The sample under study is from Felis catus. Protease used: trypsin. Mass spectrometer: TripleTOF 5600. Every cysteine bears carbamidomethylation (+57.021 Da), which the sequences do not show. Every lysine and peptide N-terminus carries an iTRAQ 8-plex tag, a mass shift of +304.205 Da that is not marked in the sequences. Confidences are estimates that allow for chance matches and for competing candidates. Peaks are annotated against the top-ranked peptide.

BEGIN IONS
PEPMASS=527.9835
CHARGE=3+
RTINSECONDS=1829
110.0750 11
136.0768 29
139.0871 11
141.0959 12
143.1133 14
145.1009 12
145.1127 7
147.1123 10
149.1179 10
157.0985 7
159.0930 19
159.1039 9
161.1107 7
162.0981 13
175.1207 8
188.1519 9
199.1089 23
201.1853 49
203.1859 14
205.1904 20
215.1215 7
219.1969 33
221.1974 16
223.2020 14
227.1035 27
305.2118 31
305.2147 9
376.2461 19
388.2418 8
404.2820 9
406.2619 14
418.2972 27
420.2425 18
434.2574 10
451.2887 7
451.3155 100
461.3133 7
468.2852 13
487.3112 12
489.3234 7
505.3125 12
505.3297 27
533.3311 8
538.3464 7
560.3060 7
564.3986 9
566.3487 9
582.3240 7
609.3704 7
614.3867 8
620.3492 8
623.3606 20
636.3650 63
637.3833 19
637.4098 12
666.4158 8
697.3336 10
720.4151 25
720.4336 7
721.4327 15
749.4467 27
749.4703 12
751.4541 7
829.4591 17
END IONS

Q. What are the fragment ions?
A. 451.3155: y1+ | 566.3487: y2+ | 623.3606: y3+ | 720.4151: y4+ | 406.2619: b1+ | 505.3297: b2+ | 636.3650: b3+ | 749.4467: b4+ | 487.3112: b2-H2O+ | 305.2118: tag ion

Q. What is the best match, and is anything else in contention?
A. TVMLIPGDK
Probability: 99%